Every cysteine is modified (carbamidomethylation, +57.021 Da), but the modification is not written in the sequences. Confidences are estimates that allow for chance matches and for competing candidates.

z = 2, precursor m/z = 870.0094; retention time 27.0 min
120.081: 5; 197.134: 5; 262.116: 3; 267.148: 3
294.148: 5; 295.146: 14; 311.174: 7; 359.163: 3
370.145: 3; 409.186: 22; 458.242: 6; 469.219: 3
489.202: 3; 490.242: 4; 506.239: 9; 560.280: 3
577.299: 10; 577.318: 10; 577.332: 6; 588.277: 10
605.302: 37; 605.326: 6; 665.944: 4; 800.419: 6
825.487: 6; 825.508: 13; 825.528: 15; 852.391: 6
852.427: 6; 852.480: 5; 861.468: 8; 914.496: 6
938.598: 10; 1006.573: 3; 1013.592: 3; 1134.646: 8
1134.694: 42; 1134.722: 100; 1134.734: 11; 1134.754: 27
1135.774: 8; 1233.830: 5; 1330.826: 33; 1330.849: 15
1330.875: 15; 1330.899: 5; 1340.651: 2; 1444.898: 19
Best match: FFNPVPVLPLVELVR (confidence 70%)
Explained peaks:
120.081: F immonium
262.116: int(FN)
267.148: a2
295.146: b2
311.174: int(NPV)
409.186: b3
458.242: int(FNPV)
489.202: b4-NH3
506.239: b4
577.318: a5
588.277: b5-NH3
605.302: b5
665.944: y12++
825.528: y7
914.496: b8
938.598: y8
1134.722: y10
1233.830: y11
1330.849: y12
1444.898: y13

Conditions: Sample details: organism: Mycobacterium bovis BCG; medium: Sauton medium; extract: SDS-PAGE gel band, in-gel trypsin digest. Digest: trypsin. Analysis was carried out on TripleTOF 5600.